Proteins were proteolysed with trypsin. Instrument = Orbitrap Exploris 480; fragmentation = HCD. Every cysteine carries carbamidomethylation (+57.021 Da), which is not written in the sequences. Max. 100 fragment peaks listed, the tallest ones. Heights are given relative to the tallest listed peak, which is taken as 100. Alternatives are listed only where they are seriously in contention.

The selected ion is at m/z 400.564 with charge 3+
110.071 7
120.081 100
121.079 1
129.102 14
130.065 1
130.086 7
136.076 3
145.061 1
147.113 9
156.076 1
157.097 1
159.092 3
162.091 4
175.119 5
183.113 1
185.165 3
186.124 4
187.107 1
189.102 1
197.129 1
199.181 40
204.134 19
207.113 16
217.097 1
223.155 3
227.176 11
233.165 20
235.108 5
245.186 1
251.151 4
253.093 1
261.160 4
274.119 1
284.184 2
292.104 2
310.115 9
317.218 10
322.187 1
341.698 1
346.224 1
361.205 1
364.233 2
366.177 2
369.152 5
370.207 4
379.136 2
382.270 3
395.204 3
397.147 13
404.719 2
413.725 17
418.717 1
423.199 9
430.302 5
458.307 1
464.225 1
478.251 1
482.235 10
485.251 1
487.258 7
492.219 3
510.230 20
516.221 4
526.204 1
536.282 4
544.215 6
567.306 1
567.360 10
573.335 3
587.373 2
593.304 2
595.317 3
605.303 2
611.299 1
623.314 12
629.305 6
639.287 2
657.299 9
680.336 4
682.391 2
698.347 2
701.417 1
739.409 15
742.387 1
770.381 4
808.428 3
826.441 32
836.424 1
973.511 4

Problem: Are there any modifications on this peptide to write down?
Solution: The answer is no.

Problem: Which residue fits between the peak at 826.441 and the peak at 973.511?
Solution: A difference of 147.070 is observed; it matches phenylalanine (F), residue mass 147.068.

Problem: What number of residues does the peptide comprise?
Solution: Its length is 11 residues.

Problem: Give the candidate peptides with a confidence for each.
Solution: ILFSGDHILGK 99%

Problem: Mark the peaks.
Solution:
immonium H	110.071
immonium F	120.081
y1-H2O	129.102
y1-NH3	130.086
int. SG	145.061
y1	147.113
y2-H2O	186.124
y2-NH3	187.107
a2	199.181
y2	204.134
int. FS-CO	207.113
int. FS-H2O	217.097
int. HI-CO	223.155
b2	227.176
int. LF-CO	233.165
int. FS	235.108
int. HI	251.151
int. DH	253.093
int. LF	261.160
y5++	284.184
int. GDH	310.115
y3	317.218
y6++	341.698
y7-H2O++	361.205
int. HIL	364.233
int. DHI	366.177
y7++	370.207
int. SGDH	397.147
y8-H2O++	404.719
y8++	413.725
int. GDHI	423.199
y4	430.302
y9-H2O++	478.251
y9++	487.258
y5	567.360
y6	682.391
y7	739.409
a7	742.387
b7	770.381
y8-H2O	808.428
y8	826.441
y9	973.511

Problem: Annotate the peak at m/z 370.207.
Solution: The signal at m/z 370.207 corresponds to y7++, namely the last 7 residues (GDHILGK), charge 2+.

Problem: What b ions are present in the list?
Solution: b2 and b7.

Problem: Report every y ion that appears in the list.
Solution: y1, y2, y3, y4, y5, y6, y7, y8 and y9.

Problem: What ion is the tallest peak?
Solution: For m/z 120.081, the assignment is immonium F: the immonium ion of phenylalanine.